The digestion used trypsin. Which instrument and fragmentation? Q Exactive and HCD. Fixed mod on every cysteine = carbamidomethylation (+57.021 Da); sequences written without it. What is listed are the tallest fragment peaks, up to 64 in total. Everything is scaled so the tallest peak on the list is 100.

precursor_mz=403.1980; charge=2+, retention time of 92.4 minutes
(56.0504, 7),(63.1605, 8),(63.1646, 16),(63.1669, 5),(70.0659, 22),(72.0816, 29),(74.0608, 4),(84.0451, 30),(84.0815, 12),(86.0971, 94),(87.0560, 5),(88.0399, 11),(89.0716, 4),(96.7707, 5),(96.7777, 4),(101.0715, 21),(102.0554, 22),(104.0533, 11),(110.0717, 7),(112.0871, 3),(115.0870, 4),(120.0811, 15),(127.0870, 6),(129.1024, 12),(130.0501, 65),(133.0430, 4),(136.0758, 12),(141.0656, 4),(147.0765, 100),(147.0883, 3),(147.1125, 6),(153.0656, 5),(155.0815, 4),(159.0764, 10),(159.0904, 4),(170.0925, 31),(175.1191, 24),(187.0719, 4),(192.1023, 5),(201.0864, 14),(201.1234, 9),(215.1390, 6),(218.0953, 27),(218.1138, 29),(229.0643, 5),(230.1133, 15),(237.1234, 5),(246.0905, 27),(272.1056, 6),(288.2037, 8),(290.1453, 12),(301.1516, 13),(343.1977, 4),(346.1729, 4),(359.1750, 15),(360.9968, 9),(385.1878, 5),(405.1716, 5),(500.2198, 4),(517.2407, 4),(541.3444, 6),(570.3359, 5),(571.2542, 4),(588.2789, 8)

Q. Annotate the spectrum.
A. imm T (74.0608), imm Q-NH3 (84.0451), imm L/I (86.0971), a(1) (87.0560), imm Q (101.0715), imm M (104.0533), y(1)-NH3 (130.0501), int(TG-H2O) (141.0656), y(1) (147.0765), int(TG) (159.0764), y(2)-NH3 (201.0864), int(IT) (215.1390), a(2) (218.0953), y(2) (218.1138), b(2)-NH3 (229.0643), int(TGA) (230.1133), b(2) (246.0905), int(TGAA) (301.1516), int(ITGA) (343.1977), y(4) (346.1729), b(3) (359.1750), b(5)-NH3 (500.2198), b(5) (517.2407), b(6)-NH3 (571.2542), b(6) (588.2789)

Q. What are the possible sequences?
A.
- NMITGAAQ 99%

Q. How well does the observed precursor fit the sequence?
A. Using the theoretical m/z of 403.1973, one obtains an error of +1.8 ppm.

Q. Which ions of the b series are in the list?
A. b2, b3, b5 and b6.